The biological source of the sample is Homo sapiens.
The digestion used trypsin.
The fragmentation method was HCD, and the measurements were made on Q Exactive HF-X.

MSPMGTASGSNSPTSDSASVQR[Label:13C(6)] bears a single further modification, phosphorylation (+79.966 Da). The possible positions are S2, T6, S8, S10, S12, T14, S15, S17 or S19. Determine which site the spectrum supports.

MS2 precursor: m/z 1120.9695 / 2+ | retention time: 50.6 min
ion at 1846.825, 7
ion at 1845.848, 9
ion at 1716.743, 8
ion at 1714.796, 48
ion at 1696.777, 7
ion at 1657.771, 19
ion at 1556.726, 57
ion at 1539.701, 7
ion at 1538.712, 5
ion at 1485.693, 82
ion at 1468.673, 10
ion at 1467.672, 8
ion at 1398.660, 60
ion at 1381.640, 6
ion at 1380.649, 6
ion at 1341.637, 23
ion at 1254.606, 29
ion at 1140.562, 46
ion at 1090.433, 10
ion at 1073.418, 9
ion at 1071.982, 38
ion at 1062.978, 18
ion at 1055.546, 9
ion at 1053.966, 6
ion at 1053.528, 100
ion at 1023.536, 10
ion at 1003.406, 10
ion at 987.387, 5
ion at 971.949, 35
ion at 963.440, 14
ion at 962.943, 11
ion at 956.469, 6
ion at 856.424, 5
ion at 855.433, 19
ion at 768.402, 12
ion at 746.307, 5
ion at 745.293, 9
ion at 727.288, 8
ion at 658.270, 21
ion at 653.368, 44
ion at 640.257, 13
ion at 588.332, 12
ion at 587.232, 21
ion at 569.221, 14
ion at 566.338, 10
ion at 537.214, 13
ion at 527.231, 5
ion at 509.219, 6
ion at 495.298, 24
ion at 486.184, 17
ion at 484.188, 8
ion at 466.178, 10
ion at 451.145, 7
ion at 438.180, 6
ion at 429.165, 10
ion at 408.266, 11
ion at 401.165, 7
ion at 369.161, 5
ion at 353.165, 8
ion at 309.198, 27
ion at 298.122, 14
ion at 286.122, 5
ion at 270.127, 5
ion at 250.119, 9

The site is S2, that is, MS[Phospho]PMGTASGSNSPTSDSASVQR[Label:13C(6)]. A modification at S2 accounts for y20++ at 971.949, y17 at 1657.771 and y18 at 1714.796, whereas one at T6 does not. The fragment evidence, y15 at 1485.693, y16 at 1556.726 and y18 at 1714.796, agrees with S2 but not with S8. y14 at 1398.660, y15 at 1485.693 and y16 at 1556.726 will fit S2 but will not fit S10.

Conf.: 0.99
Assigned peaks:
internal PMG	286.122
b3-H3PO4	298.122
y2	309.198
internal PTSD	401.165
y3	408.266
b4-H3PO4	429.165
b5-H3PO4	486.184
y4	495.298
y5	566.338
b6-H3PO4	587.232
y6	653.368
b7-H3PO4	658.270
y7	768.402
y8	855.433
y9	956.469
y20-H2O++	962.943
y20-NH3++	963.440
y20++	971.949
b11-H3PO4	1003.406
y10	1053.528
precursor-H3PO4++	1071.982
b12-H3PO4	1090.433
y11	1140.562
y12	1254.606
y13	1341.637
y14-H2O	1380.649
y14-NH3	1381.640
y14	1398.660
y15-H2O	1467.672
y15-NH3	1468.673
y15	1485.693
y16-H2O	1538.712
y16-NH3	1539.701
y16	1556.726
y17	1657.771
y18-H2O	1696.777
y18	1714.796
y19	1845.848